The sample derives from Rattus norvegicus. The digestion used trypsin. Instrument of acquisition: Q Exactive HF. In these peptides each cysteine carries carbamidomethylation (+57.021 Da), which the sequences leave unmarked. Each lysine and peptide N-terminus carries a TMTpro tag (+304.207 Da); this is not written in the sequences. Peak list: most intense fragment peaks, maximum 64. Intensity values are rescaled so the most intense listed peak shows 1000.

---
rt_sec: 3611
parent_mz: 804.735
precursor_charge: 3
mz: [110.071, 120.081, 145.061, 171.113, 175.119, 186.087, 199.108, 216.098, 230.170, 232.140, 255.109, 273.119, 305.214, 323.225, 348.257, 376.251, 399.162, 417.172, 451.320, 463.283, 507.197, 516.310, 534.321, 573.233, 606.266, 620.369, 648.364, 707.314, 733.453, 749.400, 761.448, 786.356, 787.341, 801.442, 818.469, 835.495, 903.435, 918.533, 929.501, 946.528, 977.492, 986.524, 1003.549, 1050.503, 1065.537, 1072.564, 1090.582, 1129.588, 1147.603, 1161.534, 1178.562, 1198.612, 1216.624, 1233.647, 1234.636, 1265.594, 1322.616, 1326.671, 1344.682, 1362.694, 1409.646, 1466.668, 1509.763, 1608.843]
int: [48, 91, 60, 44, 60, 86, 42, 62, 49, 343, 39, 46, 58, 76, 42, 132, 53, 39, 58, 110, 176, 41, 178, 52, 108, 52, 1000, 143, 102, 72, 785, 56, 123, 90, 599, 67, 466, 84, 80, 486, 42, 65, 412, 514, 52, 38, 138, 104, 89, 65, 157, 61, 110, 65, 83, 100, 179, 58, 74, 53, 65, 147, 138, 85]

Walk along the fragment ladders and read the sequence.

With m/z 804.735 and charge 3+, the precursor has a neutral mass of 2411.183 Da.

y series, read from the C-terminus, starting from water plus a proton (19.018):
y1 175.119: +156.101 = R
y2 232.140: +57.021 = G
y4 507.197: +275.057 = a gap consistent with C(+57.02) + D
y5 606.266: +99.069 = V
y6 707.314: +101.048 = T
y8 903.435: +196.121 = a gap consistent with P + V
y9 1050.503: +147.068 = F
y10 1178.562: +128.059 = Q
y11 1265.594: +87.032 = S
y12 1322.616: +57.022 = G
y13 1409.646: +87.030 = S
y14 1466.668: +57.022 = G
Remainder from the last y ion to MH+: 945.52 = an open gap

b ions in order from the N-terminus, measured from a proton (1.007):
b1 376.251: +375.244 = A with the terminal +304.21
b2 463.283: +87.032 = S
b3 534.321: +71.038 = A
b4 648.364: +114.043 = N
b5 761.448: +113.084 = L/I
b6 818.469: +57.021 = G
b7 946.528: +128.059 = Q
b8 1003.549: +57.021 = G
b9 1090.582: +87.033 = S
b10 1147.603: +57.021 = G
b11 1234.636: +87.033 = S
b12 1362.694: +128.058 = Q
b13 1509.763: +147.069 = F
b14 1608.843: +99.080 = V

Joining the ladders at b 1608.843 and y 707.314: 97.04 = P

Sequence with mass gaps: ASANLGQGSGSQFVPTV<gap 275.057>GR. Mass does not tell L from I, so L stands for either.

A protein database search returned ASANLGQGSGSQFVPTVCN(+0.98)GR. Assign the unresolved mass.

275.057: C(+57.02)N(+0.98), 275.058 by calculation
The whole peptide comes to 2411.182 Da, against 2411.183 measured.

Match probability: 0.98
Fragment assignments:
mz,ion
175.119,y1
232.140,y2
507.197,y4
606.266,y5
707.314,y6
903.435,y8
1050.503,y9
1178.562,y10
1265.594,y11
1322.616,y12
1409.646,y13
1466.668,y14
376.251,b1
463.283,b2
534.321,b3
648.364,b4
761.448,b5
818.469,b6
946.528,b7
1003.549,b8
1090.582,b9
1147.603,b10
1234.636,b11
1362.694,b12
1509.763,b13
1608.843,b14
786.356,y7-H2O
787.341,y7-NH3
1161.534,y10-NH3
516.310,b3-H2O
801.442,b6-NH3
929.501,b7-NH3
986.524,b8-NH3
1072.564,b9-H2O
1129.588,b10-H2O
1216.624,b11-H2O
1344.682,b12-H2O
348.257,a1
620.369,a4
733.453,a5
918.533,a7
145.061,int. GS
171.113,int. LG
186.087,int. AN
199.108,int. PT
216.098,int. SQ
255.109,int. SAN-H2O
273.119,int. SAN
573.233,int. PTVCN(+0.98)
120.081,Imm-F
305.214,whole tag